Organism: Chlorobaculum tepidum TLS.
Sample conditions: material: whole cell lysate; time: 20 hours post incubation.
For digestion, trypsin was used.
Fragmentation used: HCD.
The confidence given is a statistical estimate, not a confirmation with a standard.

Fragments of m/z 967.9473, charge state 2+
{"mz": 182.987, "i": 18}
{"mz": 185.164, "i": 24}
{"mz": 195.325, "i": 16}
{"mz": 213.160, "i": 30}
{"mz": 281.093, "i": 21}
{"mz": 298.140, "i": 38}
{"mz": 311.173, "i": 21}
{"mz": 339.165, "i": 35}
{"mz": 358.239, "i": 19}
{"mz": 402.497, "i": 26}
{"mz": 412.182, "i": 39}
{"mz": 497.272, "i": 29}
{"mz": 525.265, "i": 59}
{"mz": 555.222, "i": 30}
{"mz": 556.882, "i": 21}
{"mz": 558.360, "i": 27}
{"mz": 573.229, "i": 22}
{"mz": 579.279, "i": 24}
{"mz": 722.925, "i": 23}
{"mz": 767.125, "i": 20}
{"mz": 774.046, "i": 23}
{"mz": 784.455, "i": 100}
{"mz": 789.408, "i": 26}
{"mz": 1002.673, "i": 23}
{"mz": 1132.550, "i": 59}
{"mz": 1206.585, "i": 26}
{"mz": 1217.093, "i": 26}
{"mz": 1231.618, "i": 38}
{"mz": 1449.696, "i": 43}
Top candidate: [Gln->pyro-Glu]-QNIM[Oxidation]SMVDDIEDLTGVR
Chance of being right: 90%
Also possible: none
Formula: C79H131N21O31S2
Calculated mass: 1933.8761 Da
Explained intensity: 30%
Bonds covered: 6 of 16
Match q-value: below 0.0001
Species: Chlorobaculum tepidum
Stretches of unproven order: Q1-I3, D8-I10, E11-R17
Assigned peaks: 789.408 = y7, 1132.550 = y10 +DDI, 1231.618 = y11 +V, 1449.696 = y13 +SM, 339.165 = b3 +[Gln->pyro-Glu]-QNI, 573.229 = b5 +M[Oxidation]S, 555.222 = b5-H2O, 311.173 = a3